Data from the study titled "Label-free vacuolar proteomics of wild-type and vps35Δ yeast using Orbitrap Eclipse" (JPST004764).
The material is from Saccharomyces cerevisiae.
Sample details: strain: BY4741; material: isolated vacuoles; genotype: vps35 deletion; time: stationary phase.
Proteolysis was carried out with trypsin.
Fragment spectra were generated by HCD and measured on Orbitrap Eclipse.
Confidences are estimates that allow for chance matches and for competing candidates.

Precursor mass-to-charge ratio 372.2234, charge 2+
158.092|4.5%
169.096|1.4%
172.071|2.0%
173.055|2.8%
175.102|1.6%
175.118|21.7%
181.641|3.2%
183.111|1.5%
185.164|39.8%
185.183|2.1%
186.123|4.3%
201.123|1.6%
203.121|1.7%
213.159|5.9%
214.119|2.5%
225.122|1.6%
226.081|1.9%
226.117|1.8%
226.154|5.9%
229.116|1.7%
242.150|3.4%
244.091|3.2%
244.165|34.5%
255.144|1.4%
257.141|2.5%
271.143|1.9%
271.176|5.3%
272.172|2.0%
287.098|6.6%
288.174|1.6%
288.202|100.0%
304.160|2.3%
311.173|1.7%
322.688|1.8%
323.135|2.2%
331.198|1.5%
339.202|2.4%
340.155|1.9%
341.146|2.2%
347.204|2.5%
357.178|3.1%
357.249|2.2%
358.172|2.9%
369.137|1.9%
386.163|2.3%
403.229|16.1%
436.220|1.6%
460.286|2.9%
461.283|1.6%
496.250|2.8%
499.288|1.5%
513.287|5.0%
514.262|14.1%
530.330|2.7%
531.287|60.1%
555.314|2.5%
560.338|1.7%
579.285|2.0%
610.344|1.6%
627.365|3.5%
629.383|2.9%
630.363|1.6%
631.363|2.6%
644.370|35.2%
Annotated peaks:
* 158.092 = y1-NH3
* 175.118 = y1
* 185.164 = a2
* 201.123 = internal LD-CO
* 213.159 = b2
* 229.116 = internal LD
* 242.150 = internal AGI
* 244.091 = internal DAG
* 257.141 = y5-H2O++
* 271.176 = y2-NH3
* 288.202 = y2
* 322.688 = y6++
* 357.178 = internal LDAG
* 514.262 = y5-NH3
* 531.287 = y5
* 644.370 = y6
Ranking: {"VLDAGIR": "65%"}